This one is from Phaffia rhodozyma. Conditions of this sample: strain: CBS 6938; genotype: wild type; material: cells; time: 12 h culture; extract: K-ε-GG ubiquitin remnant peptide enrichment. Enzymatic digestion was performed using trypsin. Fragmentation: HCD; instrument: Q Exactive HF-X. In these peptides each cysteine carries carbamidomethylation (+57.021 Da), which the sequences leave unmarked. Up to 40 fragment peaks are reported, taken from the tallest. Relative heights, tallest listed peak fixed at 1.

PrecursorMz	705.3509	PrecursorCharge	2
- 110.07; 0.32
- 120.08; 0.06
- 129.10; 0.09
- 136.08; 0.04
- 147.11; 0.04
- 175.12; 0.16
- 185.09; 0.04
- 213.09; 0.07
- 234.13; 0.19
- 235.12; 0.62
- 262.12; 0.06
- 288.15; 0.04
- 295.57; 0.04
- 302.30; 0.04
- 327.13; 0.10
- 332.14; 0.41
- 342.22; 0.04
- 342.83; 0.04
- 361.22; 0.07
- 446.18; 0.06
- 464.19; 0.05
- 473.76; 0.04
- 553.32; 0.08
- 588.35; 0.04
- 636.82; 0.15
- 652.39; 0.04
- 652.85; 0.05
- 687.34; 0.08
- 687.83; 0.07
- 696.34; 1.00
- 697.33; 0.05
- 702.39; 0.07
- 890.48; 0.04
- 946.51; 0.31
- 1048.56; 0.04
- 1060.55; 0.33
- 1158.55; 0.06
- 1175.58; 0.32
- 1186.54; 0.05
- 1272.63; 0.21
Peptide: HPDNPFNQVSVR, very strong, 99%
Mods: none | Chemical formula: C61H92N20O19 | Monoisotopic mass: 1408.6848 Da | Precursor error: +1.8 ppm | Intensity explained: 81% | Cleavages seen: 8 of 11 | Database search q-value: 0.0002 | Species: Phaffia rhodozyma | Order not shown by the fragments: P5-F6, Q8-V9, S10-V11
Fragment assignments:
- 110.07; 0.32 (imm H)
- 120.08; 0.06 (imm F)
- 129.10; 0.09 (n/a)
- 136.08; 0.04 (n/a)
- 147.11; 0.04 (n/a)
- 175.12; 0.16 (y1)
- 185.09; 0.04 (PD-CO internal)
- 213.09; 0.07 (PD internal)
- 234.13; 0.19 (n/a)
- 235.12; 0.62 (b2)
- 262.12; 0.06 (FN internal)
- 288.15; 0.04 (n/a)
- 295.57; 0.04 (n/a)
- 302.30; 0.04 (n/a)
- 327.13; 0.10 (PDN internal)
- 332.14; 0.41 (b3-H2O)
- 342.22; 0.04 (n/a)
- 342.83; 0.04 (n/a)
- 361.22; 0.07 (y3)
- 446.18; 0.06 (b4-H2O)
- 464.19; 0.05 (b4)
- 473.76; 0.04 (y8++)
- 553.32; 0.08 (n/a)
- 588.35; 0.04 (y5)
- 636.82; 0.15 (y11++)
- 652.39; 0.04 (n/a)
- 652.85; 0.05 (n/a)
- 687.34; 0.08 (n/a)
- 687.83; 0.07 (n/a)
- 696.34; 1.00 (prec-H2O++)
- 697.33; 0.05 (n/a)
- 702.39; 0.07 (y6)
- 890.48; 0.04 (n/a)
- 946.51; 0.31 (y8)
- 1048.56; 0.04 (n/a)
- 1060.55; 0.33 (y9)
- 1158.55; 0.06 (y10-NH3)
- 1175.58; 0.32 (y10)
- 1186.54; 0.05 (n/a)
- 1272.63; 0.21 (y11)